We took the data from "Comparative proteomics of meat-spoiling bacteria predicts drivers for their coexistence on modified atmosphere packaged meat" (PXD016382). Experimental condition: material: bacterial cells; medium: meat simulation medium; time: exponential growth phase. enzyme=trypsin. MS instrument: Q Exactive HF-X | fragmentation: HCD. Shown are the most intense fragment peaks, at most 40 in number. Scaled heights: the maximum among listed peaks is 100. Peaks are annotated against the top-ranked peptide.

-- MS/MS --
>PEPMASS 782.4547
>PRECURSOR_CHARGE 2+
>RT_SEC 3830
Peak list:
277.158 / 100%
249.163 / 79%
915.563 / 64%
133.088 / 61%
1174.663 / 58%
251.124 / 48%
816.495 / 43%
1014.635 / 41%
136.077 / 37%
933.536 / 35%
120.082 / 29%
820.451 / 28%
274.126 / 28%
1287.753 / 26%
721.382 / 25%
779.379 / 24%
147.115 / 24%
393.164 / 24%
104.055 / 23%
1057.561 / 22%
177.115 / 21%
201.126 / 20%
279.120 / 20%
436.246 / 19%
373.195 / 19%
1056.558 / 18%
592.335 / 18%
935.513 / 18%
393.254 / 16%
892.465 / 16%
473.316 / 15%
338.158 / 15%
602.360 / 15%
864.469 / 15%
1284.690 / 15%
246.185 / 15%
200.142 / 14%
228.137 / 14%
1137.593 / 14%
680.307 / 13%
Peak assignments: 277.16 (b2) | 249.16 (a2) | 915.56 (y8) | 1174.66 (y10) | 816.50 (y7) | 1014.64 (y9) | 136.08 (imm Y) | 274.13 (int. IC(cam)) | 1287.75 (y11) | 147.12 (y1) | 201.13 (int. VT) | 373.20 (int. IC(cam)V) | 473.32 (y4) | 602.36 (y5) | 246.19 (y2) | 200.14 (int. NL-CO) | 228.14 (int. NL)
Best hit: LYIC(cam)VVTLENLVK - 0.99
Elemental formula: C72H122N16O20S
Matched intensity: 53%
Bond coverage: 9 of 12
Observed mass: 1562.895 Da
Order not shown by the fragments: L1-Y2, T7-L8, N10-L11